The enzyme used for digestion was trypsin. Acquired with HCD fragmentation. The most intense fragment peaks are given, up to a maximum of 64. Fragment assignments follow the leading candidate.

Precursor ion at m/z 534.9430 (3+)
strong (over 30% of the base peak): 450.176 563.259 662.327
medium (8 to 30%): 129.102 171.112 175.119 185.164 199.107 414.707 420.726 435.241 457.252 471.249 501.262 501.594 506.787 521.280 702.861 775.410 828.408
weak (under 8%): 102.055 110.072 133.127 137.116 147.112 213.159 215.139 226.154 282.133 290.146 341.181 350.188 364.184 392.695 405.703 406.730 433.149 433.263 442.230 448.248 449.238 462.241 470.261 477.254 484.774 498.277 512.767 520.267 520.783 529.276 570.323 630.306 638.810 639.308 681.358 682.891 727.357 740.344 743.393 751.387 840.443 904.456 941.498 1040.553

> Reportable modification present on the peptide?
Reportable modification: yes; carbamidomethylation on C11.

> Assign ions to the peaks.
[(175.12, "y1"), (290.15, "y2"), (450.18, "y3"), (563.26, "y4"), (282.13, "y4++"), (662.33, "y5"), (775.41, "y6"), (904.46, "y7"), (638.81, "y10++"), (702.86, "y11++"), (751.39, "y12++"), (501.26, "y12+++"), (199.11, "b2"), (442.23, "b4"), (570.32, "b5"), (350.19, "b6++"), (828.41, "b7"), (414.71, "b7++"), (941.50, "b8"), (471.25, "b8++"), (1040.55, "b9"), (520.78, "b9++"), (433.15, "y3-NH3"), (630.31, "y10-NH3++"), (681.36, "b6-H2O"), (341.18, "b6-H2O++"), (405.70, "b7-H2O++"), (462.24, "b8-H2O++"), (171.11, "a2"), (185.16, "int IV-CO"), (213.16, "int IV"), (226.15, "int PK"), (727.36, "int PKDKEE"), (102.06, "immonium E"), (501.59, "y12+++ iso1"), (639.31, "y10++ iso1")]

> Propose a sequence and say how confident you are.
#1 TPKDKEEIVIC(cam)DR | high